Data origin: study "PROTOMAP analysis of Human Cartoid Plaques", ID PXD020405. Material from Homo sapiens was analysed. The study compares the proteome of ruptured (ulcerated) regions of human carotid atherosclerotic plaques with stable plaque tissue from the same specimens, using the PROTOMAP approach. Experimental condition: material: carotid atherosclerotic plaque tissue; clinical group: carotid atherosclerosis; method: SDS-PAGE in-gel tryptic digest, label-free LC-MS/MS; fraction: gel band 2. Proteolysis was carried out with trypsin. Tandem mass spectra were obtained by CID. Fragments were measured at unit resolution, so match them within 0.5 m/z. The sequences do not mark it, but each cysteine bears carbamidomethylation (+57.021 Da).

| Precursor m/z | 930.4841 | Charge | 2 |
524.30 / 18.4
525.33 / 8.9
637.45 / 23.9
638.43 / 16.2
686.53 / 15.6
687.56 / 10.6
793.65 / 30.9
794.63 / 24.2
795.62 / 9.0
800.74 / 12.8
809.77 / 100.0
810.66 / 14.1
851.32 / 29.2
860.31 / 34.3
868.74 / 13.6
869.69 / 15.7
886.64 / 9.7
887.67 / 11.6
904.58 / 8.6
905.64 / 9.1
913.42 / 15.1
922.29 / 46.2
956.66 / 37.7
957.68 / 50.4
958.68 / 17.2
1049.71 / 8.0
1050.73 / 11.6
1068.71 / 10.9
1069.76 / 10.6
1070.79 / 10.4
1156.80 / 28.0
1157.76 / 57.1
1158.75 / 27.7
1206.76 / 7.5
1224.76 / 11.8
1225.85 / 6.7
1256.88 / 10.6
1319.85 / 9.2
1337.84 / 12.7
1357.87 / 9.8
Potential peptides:
  AATPYTVSIYGVIQ[Deamidated]GYR	tentative
Peaks accounted for:
- y_4, 524.30
- y_5, 637.45
- b_7-H2O, 686.53
- y_7, 793.65
- b_9-H2O, 886.64
- b_9, 904.58
- y_8, 956.66
- b_10-H2O, 1049.71
- y_10, 1156.80
- b_12-NH3, 1206.76